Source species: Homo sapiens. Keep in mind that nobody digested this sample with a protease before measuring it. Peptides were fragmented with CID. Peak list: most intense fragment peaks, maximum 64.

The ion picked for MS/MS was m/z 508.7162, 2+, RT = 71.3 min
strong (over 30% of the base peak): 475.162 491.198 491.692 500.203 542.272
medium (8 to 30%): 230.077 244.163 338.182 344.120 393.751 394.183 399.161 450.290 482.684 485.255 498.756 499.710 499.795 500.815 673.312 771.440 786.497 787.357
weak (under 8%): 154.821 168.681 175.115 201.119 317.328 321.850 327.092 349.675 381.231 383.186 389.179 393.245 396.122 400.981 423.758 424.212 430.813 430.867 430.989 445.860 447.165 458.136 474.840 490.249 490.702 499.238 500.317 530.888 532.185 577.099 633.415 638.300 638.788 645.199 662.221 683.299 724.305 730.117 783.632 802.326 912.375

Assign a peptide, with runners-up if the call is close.
DNNMGFYR
How sure: very high

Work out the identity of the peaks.
230.077 [b2] | 327.092 [b3-NH3] | 338.182 [y2] | 344.120 [b3] | 394.183 [y6(2+)] | 447.165 [a4] | 458.136 [b4-NH3] | 475.162 [b4] | 485.255 [y3] | 499.710 [parent-H2O(2+)] | 500.203 [parent-NH3(2+)] | 532.185 [b5] | 542.272 [y4] | 662.221 [b6-NH3] | 673.312 [y5] | 787.357 [y6]

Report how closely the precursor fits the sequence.
theoretical_mz=508.7164; error=-0.3 ppm.

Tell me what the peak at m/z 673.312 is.
The peak at m/z 673.312 comes from y5, that is, the last 5 residues (MGFYR), charge 1+.

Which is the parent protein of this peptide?
Transforming growth factor beta activator LRRC33 (NRROS, Q86YC3), residues 281 to 288.

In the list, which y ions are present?
y2, y3, y4, y5 and y6.